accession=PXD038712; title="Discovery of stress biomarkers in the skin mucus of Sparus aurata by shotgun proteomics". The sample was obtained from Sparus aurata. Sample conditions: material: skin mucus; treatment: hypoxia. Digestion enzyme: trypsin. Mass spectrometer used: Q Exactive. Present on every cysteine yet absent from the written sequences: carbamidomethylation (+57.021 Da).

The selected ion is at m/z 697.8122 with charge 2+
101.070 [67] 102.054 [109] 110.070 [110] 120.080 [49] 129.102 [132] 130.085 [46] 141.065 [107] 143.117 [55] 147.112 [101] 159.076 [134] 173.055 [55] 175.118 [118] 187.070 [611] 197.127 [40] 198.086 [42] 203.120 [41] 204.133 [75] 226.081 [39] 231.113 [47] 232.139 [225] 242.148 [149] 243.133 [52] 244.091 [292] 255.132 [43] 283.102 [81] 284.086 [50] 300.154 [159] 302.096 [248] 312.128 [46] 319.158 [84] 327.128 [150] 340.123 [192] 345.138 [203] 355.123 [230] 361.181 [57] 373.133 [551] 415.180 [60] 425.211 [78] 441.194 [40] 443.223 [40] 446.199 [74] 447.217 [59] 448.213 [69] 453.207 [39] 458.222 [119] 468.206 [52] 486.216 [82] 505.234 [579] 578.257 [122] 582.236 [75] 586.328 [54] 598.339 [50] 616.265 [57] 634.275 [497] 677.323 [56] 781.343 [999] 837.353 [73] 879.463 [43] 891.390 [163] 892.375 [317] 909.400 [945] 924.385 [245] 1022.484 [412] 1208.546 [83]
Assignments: imm(Q) (101.070), a1 (102.054), y1-H2O (129.102), y1-NH3 (130.085), y1 (147.112), a2 (159.076), b2 (187.070), y2 (204.133), b3-H2O (226.081), b3 (244.091), b4-H2O (283.102), y3 (319.158), b5-H2O (340.123), y4 (447.217), b6-H2O (453.207), y5 (578.257), y6 (677.323), y7 (837.353), y8 (924.385)
Peptide call: EGGGGISCVMQDGK
Confidence in the match: 90%
Modifications: only the fixed ones
Elemental formula: C54H91N17O22S2
Precursor error: +9.5 ppm
Share of listed intensity explained: 25%
Bonds covered: 10 of 13
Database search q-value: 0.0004
Protein: Oxygen-dependent coproporphyrinogen-III oxidase, mitochondrial (CPOX, A0A671YYS3)
Residues: 187-200
Taxon: Sparus aurata
Precursor neutral mass: 1393.610 Da